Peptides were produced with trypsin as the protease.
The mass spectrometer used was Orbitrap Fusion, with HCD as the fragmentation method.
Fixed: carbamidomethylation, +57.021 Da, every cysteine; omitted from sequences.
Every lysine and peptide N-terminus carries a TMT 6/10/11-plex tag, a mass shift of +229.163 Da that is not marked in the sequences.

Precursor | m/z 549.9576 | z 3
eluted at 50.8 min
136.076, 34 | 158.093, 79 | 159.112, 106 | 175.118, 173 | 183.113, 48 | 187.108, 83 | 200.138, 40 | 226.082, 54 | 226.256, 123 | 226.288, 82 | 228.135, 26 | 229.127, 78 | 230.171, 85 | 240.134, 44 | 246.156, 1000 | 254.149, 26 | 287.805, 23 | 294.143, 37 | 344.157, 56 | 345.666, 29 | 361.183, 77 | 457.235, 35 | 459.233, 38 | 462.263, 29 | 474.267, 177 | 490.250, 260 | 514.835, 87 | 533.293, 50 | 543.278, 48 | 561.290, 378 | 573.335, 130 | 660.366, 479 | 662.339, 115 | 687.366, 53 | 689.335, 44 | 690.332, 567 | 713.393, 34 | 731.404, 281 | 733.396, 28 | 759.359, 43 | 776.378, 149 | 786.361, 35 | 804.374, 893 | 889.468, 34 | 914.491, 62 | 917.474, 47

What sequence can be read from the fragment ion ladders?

Precursor neutral mass is 1646.851 Da (m/z 549.9576, charge state 3+).

y ladder, starting at 19.018 for water plus a proton, read from the C-terminus:
y1 175.118: +156.100 = R
y2 246.156: +71.038 = A
y3 361.183: +115.027 = D
y4 474.267: +113.084 = L/I
y5 573.335: +99.068 = V
y6 660.366: +87.031 = S
y7 731.404: +71.038 = A
Last y -> MH+ (whole peptide): 916.45 = a gap that this step does not resolve

The b-ion series, read from the N-terminus, with a start of 1.007 (one proton):
b2 490.250: +489.243 = a gap (could be E + M, after taking off the terminal +229.16, in either order)
b3 561.290: +71.040 = A
b4 690.332: +129.042 = E
b5 804.374: +114.042 = N

b 804.374 plus y 731.404 differs from the neutral mass plus two protons by 113.09 = L/I

These singly charged ions give only part of the sequence: [gap 489.243]AENLASVLDAR. L stands for leucine or isoleucine, which have the same mass.

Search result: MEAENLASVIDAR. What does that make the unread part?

489.243 Da is (tmt)-ME, whose residues add up to 489.246.
The peptide's calculated mass is 1646.850 Da.

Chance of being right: 99%
Fragment annotation: y1 +R (175.118); y2 +A (246.156); y3 +D (361.183); y4 +I (474.267); y5 +V (573.335); y6 +S (660.366); y7 +A (731.404); b2 +ME (490.250); b3 +A (561.290); b4 +E (690.332); b5 +N (804.374); y1-NH3 (158.093); y2-NH3 (229.127); y3-NH3 (344.157); y4-NH3 (457.235); y7-H2O (713.393); b3-H2O (543.278); b5-H2O (786.361); a2 (462.263); a3 (533.293); a4 (662.339); a5 (776.378); internal-SV-CO (159.112); internal-SV (187.108); internal-NL-CO (200.138); internal-NL (228.135); tag ion (230.171)